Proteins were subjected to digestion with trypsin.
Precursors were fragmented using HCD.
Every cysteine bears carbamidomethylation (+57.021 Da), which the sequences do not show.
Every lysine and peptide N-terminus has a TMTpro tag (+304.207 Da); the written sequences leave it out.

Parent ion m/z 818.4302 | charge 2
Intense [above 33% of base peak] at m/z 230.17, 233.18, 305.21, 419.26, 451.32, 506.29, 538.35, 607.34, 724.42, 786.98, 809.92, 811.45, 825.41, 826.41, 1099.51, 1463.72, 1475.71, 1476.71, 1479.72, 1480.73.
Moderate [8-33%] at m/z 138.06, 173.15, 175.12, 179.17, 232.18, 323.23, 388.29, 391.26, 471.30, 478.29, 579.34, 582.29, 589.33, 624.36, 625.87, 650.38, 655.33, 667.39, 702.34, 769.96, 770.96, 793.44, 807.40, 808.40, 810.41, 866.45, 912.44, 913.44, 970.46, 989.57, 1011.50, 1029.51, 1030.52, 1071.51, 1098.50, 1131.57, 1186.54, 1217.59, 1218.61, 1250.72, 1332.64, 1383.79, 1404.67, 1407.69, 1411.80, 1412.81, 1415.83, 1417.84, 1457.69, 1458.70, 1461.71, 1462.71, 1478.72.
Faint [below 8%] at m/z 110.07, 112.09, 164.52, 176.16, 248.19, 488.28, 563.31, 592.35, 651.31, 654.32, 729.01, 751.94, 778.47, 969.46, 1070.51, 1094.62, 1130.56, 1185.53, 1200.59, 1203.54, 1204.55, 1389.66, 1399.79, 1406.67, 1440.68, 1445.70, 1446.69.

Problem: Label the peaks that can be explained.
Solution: 811.45 [y5], 826.41 [b4 M+1], 825.41 [b4], 538.35 [y2], 419.26 [b1], 607.34 [b3], 305.21 [intact tag], 451.32 [y1], 724.42 [y4], 506.29 [b2], 579.34 [a3], 1098.50 [b7], 912.44 [b5], 807.40 [b4-18], 589.33 [b3-18], 478.29 [a2], 391.26 [a1], 667.39 [y3], 1029.51 [y6], 1011.50 [y6-18], 1217.59 [y8], 793.44 [y5-18], 1071.51 [a7 M+1], 1130.56 [y7], 969.46 [b6], 1070.51 [a7], 1185.53 [b8], 488.28 [b2-18]

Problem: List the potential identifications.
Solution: NSTW(diox)SGESK
Assignment confidence: 0.90